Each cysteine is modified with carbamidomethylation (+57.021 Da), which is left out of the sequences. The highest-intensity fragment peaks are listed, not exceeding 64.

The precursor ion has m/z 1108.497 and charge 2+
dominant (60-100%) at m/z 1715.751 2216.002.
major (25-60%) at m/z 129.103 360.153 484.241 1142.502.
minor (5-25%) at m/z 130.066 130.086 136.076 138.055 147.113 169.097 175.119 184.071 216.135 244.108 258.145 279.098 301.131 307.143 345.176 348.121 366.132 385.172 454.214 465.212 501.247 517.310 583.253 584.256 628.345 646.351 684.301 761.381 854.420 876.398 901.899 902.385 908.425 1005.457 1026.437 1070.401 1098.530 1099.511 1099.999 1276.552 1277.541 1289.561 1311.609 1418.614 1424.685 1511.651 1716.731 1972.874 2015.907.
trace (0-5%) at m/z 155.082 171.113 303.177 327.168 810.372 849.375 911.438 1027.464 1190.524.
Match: GWGLSPAEEFHEDDEGALTR 0.99
Mods: none | Molecular formula: C96H138N26O35 | Matched intensity: 47% | Bond coverage: 13 of 19 | Protein: Calpain, putative (Tb08.28A12.350, Q57WJ7) | Residues: 721-740 | Taxon: Trypanosoma brucei | Measured neutral mass: 2214.979 Da | Order not fixed by the main ion series: G1-W2, P6-E8, G16-T19
Annotation: 175.119: y1, 244.108: b2, 258.145: int(GLS), 301.131: b3, 385.172: int(SPAE), 501.247: b5, 517.310: y5, 628.345: y6-H2O, 646.351: y6, 761.381: y7, 849.375: y15-H2O(2+), 876.398: y8, 901.899: y16(2+), 1005.457: y9, 1099.511: parent-H2O(2+), 1099.999: parent-NH3(2+), 1142.502: y10, 1289.561: y11, 1418.614: y12, 1715.751: y15, 1972.874: y18, 2216.002: parent

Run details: Origin (species): Trypanosoma brucei. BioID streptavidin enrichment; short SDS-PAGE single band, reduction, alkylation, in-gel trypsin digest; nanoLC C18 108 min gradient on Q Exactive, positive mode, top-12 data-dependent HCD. Experimental condition: material: cells; time: bloodstream form. Enzyme: trypsin. Measurements were performed with Q Exactive as the instrument. Peaks come from MaxQuant's processed lists, in which most multiply charged fragments are given as 1+.